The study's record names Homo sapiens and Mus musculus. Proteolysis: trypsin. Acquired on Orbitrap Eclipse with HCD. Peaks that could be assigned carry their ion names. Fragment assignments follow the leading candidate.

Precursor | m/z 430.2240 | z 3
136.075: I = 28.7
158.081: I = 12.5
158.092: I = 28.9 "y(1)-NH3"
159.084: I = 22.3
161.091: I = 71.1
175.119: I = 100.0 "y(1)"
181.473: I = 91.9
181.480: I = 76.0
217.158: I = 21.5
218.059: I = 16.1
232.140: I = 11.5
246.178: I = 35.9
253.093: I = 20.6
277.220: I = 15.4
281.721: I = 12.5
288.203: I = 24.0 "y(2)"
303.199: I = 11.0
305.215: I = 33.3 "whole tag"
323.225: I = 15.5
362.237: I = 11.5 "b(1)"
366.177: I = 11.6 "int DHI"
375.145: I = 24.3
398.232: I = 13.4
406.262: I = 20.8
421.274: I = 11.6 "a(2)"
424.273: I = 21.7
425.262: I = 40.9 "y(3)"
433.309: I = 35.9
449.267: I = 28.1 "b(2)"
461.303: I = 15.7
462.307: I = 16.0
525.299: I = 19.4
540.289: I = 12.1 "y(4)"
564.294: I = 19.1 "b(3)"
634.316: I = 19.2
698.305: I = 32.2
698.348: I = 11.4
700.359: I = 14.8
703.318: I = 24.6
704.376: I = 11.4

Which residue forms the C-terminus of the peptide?
R (arginine).

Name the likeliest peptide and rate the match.
1) (tmtpro)-GSDGQDHIR [99%]

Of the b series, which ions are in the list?
b1, b2 and b3.

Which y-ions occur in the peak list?
y1, y2, y3 and y4.

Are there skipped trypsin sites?
It has none.

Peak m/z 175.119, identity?
m/z 175.119 is assigned as y(1), that is, the last residue (R), charge 1+.